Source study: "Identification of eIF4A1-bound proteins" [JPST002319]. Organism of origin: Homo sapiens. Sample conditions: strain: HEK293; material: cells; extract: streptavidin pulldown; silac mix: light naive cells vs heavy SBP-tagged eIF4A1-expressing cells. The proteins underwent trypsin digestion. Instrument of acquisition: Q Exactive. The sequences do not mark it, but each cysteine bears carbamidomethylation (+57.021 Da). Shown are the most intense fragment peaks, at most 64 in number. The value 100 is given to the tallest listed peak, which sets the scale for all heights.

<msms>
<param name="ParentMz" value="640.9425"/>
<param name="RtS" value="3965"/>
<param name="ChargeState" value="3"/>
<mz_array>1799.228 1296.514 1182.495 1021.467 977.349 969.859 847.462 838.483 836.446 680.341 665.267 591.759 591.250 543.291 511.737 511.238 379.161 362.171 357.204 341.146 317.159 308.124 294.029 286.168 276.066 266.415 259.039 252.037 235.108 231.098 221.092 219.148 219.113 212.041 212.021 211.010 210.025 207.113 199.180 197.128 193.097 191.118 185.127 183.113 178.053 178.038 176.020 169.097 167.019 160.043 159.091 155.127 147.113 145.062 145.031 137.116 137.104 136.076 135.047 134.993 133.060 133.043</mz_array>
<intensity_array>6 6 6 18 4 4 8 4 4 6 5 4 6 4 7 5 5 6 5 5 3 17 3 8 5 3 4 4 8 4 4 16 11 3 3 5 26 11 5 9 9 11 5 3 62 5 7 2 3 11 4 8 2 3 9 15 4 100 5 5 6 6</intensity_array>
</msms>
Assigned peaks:
- y(1), 155.127
- y(2), 286.168
- y(3), 357.204
- y(4), 543.291
- y(5), 680.341
- y(8), 1021.467
- y(8)²⁺, 511.238
- y(9)²⁺, 591.250
- y(10), 1296.514
- b(2), 145.062
- b(3), 308.124
- b(4), 379.161
- y(1)-H2O, 137.116
- internal FVD, 362.171
- internal PDEHW, 665.267
- imm. C(cam), 133.043
- imm. Y, 136.076
- imm. W, 159.091
Putative peptide: SGYAFVDCPDEHWAMK[+8.0142]
Probability: 99%
Mods: a heavy SILAC label on K16
Precursor error: -0.3 ppm
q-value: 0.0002
From protein: Insulin-like growth factor 2 mRNA-binding protein 1 (IGF2BP1, Q9NZI8)
Taxon: Homo sapiens